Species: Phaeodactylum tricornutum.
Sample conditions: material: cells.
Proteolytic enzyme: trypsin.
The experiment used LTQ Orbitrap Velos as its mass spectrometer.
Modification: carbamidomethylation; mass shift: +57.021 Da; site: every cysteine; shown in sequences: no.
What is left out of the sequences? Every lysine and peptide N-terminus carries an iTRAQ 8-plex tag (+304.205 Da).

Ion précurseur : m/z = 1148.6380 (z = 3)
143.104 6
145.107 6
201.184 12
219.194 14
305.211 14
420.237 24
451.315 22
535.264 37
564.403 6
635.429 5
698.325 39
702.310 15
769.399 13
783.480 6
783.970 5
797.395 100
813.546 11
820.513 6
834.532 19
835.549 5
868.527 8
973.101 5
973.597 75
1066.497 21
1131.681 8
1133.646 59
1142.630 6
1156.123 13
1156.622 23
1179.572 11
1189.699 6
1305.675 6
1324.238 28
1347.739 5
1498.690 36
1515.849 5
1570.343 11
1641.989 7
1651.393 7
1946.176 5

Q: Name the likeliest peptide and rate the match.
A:
1) DDYVPGDIGFDPLGLKPSDAQALK [confident, 99%]

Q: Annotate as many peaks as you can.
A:
| m/z | ion |
|---|---|
| 797.395 | b4 |
| 973.597 | y13^2 |
| 1133.646 | y8 |
| 698.325 | b3 |
| 535.264 | b2 |
| 1498.690 | b11 |
| 1324.238 | y20^2 |
| 420.237 | b1 |
| 1156.622 | b16^2 iso1 |
| 451.315 | y1 |
| 1066.497 | b7 |
| 834.532 | y5 |
| 305.211 | intact tag |
| 769.399 | a4 |
| 1156.123 | b16^2 |
| 1179.572 | b8 |
| 813.546 | internal PLGLK |
| 868.527 | y11^2 |
| 1305.675 | b19^2 |
| 783.480 | y9^2 |
| 1142.630 | prec-18^3 |
| 564.403 | y2 |
| 1189.699 | y17^2 |
| 635.429 | y3 |
| 1946.176 | y13 |

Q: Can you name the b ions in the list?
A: b1, b2, b3, b4, b7, b8, b11, b16 and b19.

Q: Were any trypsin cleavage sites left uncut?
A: None.